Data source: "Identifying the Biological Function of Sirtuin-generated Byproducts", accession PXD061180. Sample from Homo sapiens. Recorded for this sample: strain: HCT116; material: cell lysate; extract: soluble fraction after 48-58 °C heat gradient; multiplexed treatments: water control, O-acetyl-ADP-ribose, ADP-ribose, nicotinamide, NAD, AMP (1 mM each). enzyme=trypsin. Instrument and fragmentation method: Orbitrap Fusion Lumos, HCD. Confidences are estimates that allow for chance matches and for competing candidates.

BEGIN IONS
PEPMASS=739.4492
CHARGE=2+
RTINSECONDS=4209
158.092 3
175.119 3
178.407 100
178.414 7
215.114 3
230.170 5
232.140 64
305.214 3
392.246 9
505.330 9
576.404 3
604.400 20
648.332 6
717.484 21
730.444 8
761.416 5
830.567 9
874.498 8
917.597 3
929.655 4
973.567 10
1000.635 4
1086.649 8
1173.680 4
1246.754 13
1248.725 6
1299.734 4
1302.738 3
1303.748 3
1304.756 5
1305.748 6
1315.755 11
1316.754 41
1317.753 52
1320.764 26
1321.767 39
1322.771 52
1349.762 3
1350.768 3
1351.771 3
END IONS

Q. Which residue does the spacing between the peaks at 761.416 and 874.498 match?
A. Delta = 113.082; match: leucine or isoleucine (L/I) (residue mass 113.084).

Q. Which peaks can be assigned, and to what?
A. y1 175.119, y2 232.140, y6 648.332, y7 761.416, y8 874.498, y9 973.567, y10 1086.649, b1 392.246, b2 505.330, b3 604.400, b4 717.484, b5 830.567, b6 917.597, b9 1246.754, y1-NH3 158.092, y2-NH3 215.114, b7-H2O 1000.635, a3 576.404, p-H2O++ 730.444, whole tag 305.214

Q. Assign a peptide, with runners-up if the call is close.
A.
#1 (tmtpro)-SLVIISTLDGR (prob. 99%)

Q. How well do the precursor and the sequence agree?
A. By calculation the m/z is 739.4491, which means an error of +0.1 ppm.